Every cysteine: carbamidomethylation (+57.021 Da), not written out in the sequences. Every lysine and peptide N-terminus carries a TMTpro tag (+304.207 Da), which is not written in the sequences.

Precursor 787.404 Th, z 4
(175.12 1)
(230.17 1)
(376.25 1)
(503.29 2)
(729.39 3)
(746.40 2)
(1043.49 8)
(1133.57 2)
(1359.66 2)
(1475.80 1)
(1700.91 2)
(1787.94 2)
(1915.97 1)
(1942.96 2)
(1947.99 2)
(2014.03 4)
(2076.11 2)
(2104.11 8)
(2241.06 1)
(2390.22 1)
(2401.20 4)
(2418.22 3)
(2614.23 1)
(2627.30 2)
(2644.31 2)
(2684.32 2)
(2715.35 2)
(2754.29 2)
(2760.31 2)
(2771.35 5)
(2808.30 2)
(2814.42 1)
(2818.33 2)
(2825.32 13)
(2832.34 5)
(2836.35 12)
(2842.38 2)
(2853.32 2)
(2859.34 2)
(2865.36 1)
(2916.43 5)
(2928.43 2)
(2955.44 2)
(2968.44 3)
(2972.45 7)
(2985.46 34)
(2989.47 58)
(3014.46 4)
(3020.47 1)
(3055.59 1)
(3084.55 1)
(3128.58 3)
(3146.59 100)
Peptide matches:
* ASGPEACRPESPQKPGCPEAVGTR | 99%
Molecular formula: C119[13C]14H218N36[15N]4O43S2; Theoretical neutral mass: 3145.5894 Da; Protein's organism: Rattus norvegicus; Residues the ladder does not order: P4-E5, A6-R8, P9-E10, P12-Q13, P15-C17, P18-E19, G22-T23
Peak assignments: y1 175.12 | b1 376.25 | y5 503.29 | y7 729.39 | b5 746.40 | y10 1043.49 | b8 1133.57 | b10 1359.66 | y11 1475.80 | y13 1700.91 | y14 1787.94 | y16 2014.03 | a14 2076.11 | b14 2104.11 | a17 2390.22 | y19 2401.20 | b17 2418.22 | y21 2627.30 | b19 2644.31 | y22 2684.32 | b20 2715.35 | y23 2771.35 | b21 2814.42 | b23-NH3 2955.44 | precursor 3146.59

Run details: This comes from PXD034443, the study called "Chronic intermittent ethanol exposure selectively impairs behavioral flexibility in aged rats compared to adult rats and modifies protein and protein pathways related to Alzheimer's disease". Species of origin: Rattus norvegicus. The enzyme used for digestion was trypsin. Instrument used: Q Exactive HF.